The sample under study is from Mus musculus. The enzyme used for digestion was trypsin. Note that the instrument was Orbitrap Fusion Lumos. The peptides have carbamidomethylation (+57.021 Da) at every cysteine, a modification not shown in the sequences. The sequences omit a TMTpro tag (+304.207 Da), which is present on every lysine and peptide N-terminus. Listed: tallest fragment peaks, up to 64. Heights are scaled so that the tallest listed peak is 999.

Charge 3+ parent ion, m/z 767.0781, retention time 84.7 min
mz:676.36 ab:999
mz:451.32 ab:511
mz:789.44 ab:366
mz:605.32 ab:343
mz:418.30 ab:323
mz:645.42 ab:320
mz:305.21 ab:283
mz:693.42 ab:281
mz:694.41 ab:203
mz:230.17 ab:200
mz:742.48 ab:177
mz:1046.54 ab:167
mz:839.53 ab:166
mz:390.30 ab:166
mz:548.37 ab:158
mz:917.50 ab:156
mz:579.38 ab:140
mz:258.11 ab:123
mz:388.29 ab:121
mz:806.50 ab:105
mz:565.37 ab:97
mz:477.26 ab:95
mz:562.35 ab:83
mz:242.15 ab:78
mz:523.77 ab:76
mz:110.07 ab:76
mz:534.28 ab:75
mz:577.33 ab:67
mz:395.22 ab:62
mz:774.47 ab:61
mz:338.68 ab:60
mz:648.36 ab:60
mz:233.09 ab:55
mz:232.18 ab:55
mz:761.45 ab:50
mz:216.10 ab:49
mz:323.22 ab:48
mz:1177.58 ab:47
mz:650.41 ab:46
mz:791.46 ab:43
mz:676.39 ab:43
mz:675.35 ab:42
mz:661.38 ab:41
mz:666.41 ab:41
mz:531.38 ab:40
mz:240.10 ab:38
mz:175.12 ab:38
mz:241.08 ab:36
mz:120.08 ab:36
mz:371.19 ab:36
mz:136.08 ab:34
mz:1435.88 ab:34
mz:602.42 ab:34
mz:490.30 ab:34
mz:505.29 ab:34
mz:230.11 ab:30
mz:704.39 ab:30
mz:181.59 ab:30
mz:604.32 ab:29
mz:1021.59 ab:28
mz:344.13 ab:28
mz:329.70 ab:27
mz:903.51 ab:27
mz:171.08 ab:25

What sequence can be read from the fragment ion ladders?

From precursor m/z 767.0781 and charge 3+, the neutral mass comes to 2298.212 Da.

y series, C-terminal end first, starting from the mass of water plus a proton (19.018):
y1 451.32: +432.30 = K(+304.21)
y2 579.38: +128.06 = Q
y3 693.42: +114.04 = N
y4 806.50: +113.08 = L/I
y6 1021.59: +215.09 = a gap that could be N + T, or Q + S
From the final y ion to the whole peptide (MH+): 1277.63 = an open gap

The b-ion series, read from the N-terminus, with a start of 1.007 (one proton):
b2 477.26: +476.25 = a gap that could be D + G, after taking off the terminal +304.21
b3 534.28: +57.02 = G
b4 605.32: +71.04 = A
b5 676.36: +71.04 = A
b6 789.44: +113.08 = L/I
b7 917.50: +128.06 = Q
b8 1046.54: +129.04 = E
b9 1177.58: +131.04 = M

Across the two ladders, b 1177.58 to the complement of y 1021.59: 101.06 = T

That gives [476.25]GAALQEMT[215.09]LNQK; these steps do not settle the rest. Each L may be isoleucine.

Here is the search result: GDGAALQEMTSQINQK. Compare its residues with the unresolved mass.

(+304.21)-GD weighs 476.256, for the gap of 476.25.
SQ weighs 215.091, for the gap of 215.09.
Peptide mass: 2298.213 Da (calculated).

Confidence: near certain
Fragment annotation:
451.32 → y1
579.38 → y2
693.42 → y3
806.50 → y4
1021.59 → y6
477.26 → b2
534.28 → b3
605.32 → b4
676.36 → b5
789.44 → b6
917.50 → b7
1046.54 → b8
1177.58 → b9
562.35 → y2-NH3
676.39 → y3-NH3
577.33 → a4
648.36 → a5
761.45 → a6
216.10 → int(SQ)
230.11 → int(QE-CO)
233.09 → int(MT)
240.10 → int(QE-H2O)
242.15 → int(LQ)
258.11 → int(QE)
371.19 → int(LQE)
305.21 → intact tag